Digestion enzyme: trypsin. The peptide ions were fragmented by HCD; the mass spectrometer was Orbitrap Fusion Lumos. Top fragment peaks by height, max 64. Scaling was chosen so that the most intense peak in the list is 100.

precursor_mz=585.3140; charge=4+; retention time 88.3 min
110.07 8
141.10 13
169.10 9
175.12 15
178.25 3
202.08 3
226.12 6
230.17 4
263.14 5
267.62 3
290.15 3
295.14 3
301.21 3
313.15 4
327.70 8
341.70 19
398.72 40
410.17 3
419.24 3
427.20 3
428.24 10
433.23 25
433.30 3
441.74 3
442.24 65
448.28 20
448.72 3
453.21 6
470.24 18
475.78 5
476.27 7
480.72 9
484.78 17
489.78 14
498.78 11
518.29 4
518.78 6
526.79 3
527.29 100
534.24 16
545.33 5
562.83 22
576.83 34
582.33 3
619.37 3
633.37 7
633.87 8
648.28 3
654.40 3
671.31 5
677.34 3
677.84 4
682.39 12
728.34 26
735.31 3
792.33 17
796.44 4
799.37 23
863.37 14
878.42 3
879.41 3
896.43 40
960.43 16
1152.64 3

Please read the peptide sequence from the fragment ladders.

A precursor at m/z 585.3140 with charge 4+ means a neutral mass of 2337.227 Da.

For the y series, read from the C-terminus and start from water plus a proton (19.018):
y1 175.12: +156.10 = R
y2 290.15: +115.03 = D
y4 534.24: +244.09 = a mass that would fit M(+15.99) + P
y5 648.28: +114.04 = N
y6 735.31: +87.03 = S
y7 792.33: +57.02 = G
y8 863.37: +71.04 = A
y9 960.43: +97.06 = P
Between the last y ion and the whole peptide (MH+): 1377.80 = a stretch of undetermined residues

Starting from a proton (1.007), the b series reads from the N-terminus:
b1 301.21: +300.20 = A with the terminal +229.16
b2 448.28: +147.07 = F
b3 545.33: +97.05 = P
b4 682.39: +137.06 = H
b5 796.44: +114.05 = N
b? 1152.64: +356.20 = a stretch of undetermined residues

Joining the ladders at b 1152.64 and y 960.43: 226.17 = a mass that would fit L/I + L/I

Partial sequence: (+229.16)-AFPHN[356.20][226.17]PAGSN[244.09]DR.

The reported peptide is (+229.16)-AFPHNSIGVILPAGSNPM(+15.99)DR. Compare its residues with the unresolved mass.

Gap 356.20 -> SIGV (356.206)
Gap 226.17 -> IL (226.168)
Gap 244.09 -> PM(+15.99) (244.088)
The peptide's calculated mass is 2337.210 Da.

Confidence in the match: 99%
Peak annotations: 175.12 y1, 290.15 y2, 534.24 y4, 267.62 y4++, 648.28 y5, 735.31 y6, 792.33 y7, 863.37 y8, 960.43 y9, 480.72 y9++, 301.21 b1, 448.28 b2, 545.33 b3, 682.39 b4, 341.70 b4++, 796.44 b5, 398.72 b5++, 442.24 b6++, 498.78 b7++, 527.29 b8++, 1152.64 b9, 576.83 b9++, 633.37 b10++, 470.24 y4-CH4SO, 671.31 y6-CH4SO, 728.34 y7-CH4SO, 799.37 y8-CH4SO, 896.43 y9-CH4SO, 448.72 y9-CH4SO++, 433.23 b6-H2O++, 489.78 b7-H2O++, 518.29 b8-H2O++, 518.78 b8-NH3++, 654.40 a4, 141.10 int. PA-CO, 169.10 int. PA, 202.08 int. NS, 226.12 int. PAG, 313.15 int. PAGS, 427.20 int. PAGSN, 110.07 immonium H, 230.17 whole tag, 633.87 b10++ M+1